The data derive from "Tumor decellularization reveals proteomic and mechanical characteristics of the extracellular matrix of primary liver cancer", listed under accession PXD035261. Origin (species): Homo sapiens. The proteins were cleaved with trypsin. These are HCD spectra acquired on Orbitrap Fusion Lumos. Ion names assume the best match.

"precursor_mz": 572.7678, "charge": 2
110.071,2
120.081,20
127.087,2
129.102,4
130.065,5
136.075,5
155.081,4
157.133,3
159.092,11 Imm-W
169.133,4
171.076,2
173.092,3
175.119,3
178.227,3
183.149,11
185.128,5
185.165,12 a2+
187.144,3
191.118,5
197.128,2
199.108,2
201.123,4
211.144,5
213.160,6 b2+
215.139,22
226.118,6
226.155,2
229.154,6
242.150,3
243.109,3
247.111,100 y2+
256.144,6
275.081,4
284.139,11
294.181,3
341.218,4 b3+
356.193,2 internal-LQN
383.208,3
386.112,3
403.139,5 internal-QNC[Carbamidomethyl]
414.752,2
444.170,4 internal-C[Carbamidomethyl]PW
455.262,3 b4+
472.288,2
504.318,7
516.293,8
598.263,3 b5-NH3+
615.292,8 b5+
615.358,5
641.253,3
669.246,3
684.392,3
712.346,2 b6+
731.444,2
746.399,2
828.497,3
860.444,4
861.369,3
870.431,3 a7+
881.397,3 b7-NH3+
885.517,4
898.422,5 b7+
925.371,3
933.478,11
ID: VLQNC[Carbamidomethyl]PWPM (prob. 99%)
Mods: carbamidomethylation on C5; Mass error: +0.5 ppm; Intensity explained: 42%; Protein: EMI domain-containing protein 1 (EMID1, Q96A84); Precursor neutral mass: 1143.521 Da; Specificity: one end was not made by the enzyme; Residues the ladder does not order: V1-L2, P8-M9